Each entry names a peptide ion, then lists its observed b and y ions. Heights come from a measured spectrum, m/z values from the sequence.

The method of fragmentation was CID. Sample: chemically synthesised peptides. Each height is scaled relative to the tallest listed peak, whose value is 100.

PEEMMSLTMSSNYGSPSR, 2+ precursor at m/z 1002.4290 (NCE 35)
(356.15, 15) = b3 | (359.20, 24) = y3 | (446.24, 15) = y4 | (487.19, 16) = b4 | (503.26, 26) = y5 | (543.24, 4) = y10(2+) | (618.23, 18) = b5 | (650.30, 1) = y12(2+)
(666.32, 22) = y6 | (705.26, 7) = b6 | (759.34, 2) = y14(2+) | (780.36, 23) = y7 | (818.34, 15) = b7 | (824.86, 4) = y15(2+) | (867.40, 47) = y8 | (889.38, 6) = y16(2+)
(919.39, 21) = b8 | (954.43, 100) = y9 | (1050.43, 10) = b9 | (1085.47, 70) = y10 | (1137.46, 7) = b10 | (1186.52, 98) = y11 | (1224.49, 4) = b11 | (1299.60, 38) = y12
(1338.54, 6) = b12 | (1386.63, 43) = y13 | (1501.60, 15) = b13 | (1517.67, 19) = y14 | (1558.62, 10) = b14 | (1645.65, 15) = b15 | (1648.71, 5) = y15 | (1742.71, 1) = b16
(1777.76, 4) = y16 | (1829.74, 4) = b17 | (1906.80, 1) = y17

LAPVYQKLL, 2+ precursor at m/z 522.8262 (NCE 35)
(185.13, 1) = b2 | (400.74, 2) = b7(2+) | (430.77, 100) = y7(2+) | (457.28, 16) = b8(2+) | (466.28, 2) = y8(2+) | (501.34, 3) = y4 | (664.40, 3) = y5 | (672.37, 1) = b6
(800.47, 2) = b7 | (860.52, 9) = y7 | (913.55, 5) = b8

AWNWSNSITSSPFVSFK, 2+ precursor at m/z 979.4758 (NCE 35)
(372.17, 6) = b3 | (381.21, 21) = y3 | (480.28, 8) = y4 | (500.26, 2) = y9(2+) | (558.25, 12) = b4 | (600.32, 8) = y11(2+) | (627.35, 6) = y5 | (645.28, 8) = b5
(657.34, 2) = y12(2+) | (700.86, 8) = y13(2+) | (724.40, 71) = y6 | (759.32, 12) = b6 | (793.90, 23) = y14(2+) | (811.43, 54) = y7 | (846.35, 13) = b7 | (850.92, 23) = y15(2+)
(898.47, 62) = y8 | (943.96, 56) = y16(2+) | (959.44, 58) = b8 | (999.51, 100) = y9 | (1060.48, 12) = b9 | (1112.60, 33) = y10 | (1147.52, 21) = b10 | (1199.63, 44) = y11
(1234.55, 19) = b11 | (1313.67, 29) = y12 | (1331.60, 4) = b12 | (1400.71, 33) = y13 | (1577.74, 21) = b14 | (1586.78, 12) = y14 | (1664.77, 8) = b15 | (1700.83, 6) = y15
(1811.84, 4) = b16

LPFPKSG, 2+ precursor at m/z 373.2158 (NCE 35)
(163.07, 1) = y2 | (211.14, 12) = b2 | (268.15, 11) = y5(2+) | (291.17, 2) = y3 | (316.67, 100) = y6(2+) | (335.70, 2) = b6(2+) | (358.21, 8) = b3 | (388.22, 12) = y4
(455.27, 3) = b4 | (535.29, 27) = y5 | (583.36, 3) = b5 | (632.34, 14) = y6

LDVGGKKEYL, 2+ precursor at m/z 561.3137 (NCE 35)
(229.12, 5) = b2 | (295.17, 4) = y2 | (328.19, 2) = b3 | (369.21, 1) = y6(2+) | (385.21, 1) = b4 | (397.72, 5) = y7(2+) | (414.23, 2) = b8(2+) | (424.21, 2) = y3
(442.23, 3) = b5 | (447.26, 100) = y8(2+) | (495.77, 10) = b9(2+) | (504.77, 41) = y9(2+) | (552.30, 14) = y4 | (570.32, 1) = b6 | (680.40, 4) = y5 | (698.42, 6) = b7
(737.42, 6) = y6 | (794.44, 20) = y7 | (827.46, 4) = b8 | (893.51, 6) = y8 | (990.53, 1) = b9 | (1008.54, 1) = y9

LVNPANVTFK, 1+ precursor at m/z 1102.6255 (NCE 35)
(395.23, 6) = y3 | (424.26, 1) = b4 | (494.30, 11) = y4 | (495.29, 8) = b5 | (608.34, 22) = y5 | (609.34, 11) = b6 | (679.38, 2) = y6 | (708.40, 25) = b7
(776.43, 100) = y7 | (809.45, 13) = b8 | (890.47, 51) = y8 | (956.52, 17) = b9 | (989.54, 2) = y9

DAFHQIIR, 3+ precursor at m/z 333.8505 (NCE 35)
(175.12, 2) = y1 | (187.07, 12) = b2 | (288.20, 8) = y2 | (401.29, 4) = y3 | (407.24, 100) = y6(2+) | (442.76, 3) = y7(2+) | (529.35, 5) = y4

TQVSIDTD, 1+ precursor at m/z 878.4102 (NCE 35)
(329.18, 10) = b3 | (350.12, 3) = y3 | (416.21, 12) = b4 | (463.20, 4) = y4 | (529.30, 47) = b5 | (550.24, 30) = y5 | (644.33, 74) = b6 | (649.30, 61) = y6
(745.37, 100) = b7 | (777.36, 3) = y7

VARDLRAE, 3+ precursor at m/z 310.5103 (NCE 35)
(148.06, 1) = y1 | (221.62, 2) = b4(2+) | (356.22, 2) = b6(2+) | (375.20, 2) = y3 | (380.21, 12) = y6(2+) | (391.74, 3) = b7(2+) | (415.73, 100) = y7(2+) | (488.28, 1) = y4